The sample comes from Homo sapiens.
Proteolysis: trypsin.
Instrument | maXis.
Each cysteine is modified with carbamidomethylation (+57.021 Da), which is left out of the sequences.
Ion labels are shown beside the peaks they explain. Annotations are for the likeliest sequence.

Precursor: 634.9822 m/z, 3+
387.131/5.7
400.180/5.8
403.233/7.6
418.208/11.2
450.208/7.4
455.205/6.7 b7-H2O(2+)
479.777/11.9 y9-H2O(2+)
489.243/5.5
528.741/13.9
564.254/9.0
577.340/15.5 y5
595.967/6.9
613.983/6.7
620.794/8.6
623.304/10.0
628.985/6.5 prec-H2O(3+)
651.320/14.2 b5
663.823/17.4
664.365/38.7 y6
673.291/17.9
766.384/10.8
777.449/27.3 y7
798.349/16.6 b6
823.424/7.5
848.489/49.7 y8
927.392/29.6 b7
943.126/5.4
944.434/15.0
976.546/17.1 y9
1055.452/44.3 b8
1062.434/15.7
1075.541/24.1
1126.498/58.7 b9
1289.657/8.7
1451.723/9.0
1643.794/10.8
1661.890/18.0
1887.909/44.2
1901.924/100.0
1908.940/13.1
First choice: HRLEDM(ox)EQALSPSVFK
Reliability: 0.90
Runners-up: none in contention
PTMs: oxidation on M6
Chemical formula: C82H131N23O27S
Calculated monoisotopic mass: 1901.9305 Da
Error: -3.0 ppm
Share of listed intensity explained: 45%
Backbone bonds with an ion: 7 of 15
From protein: Plasma protease C1 inhibitor (SERPING1, P05155)
Location: 365-380
Species: Homo sapiens
Observed mass: 1901.925 Da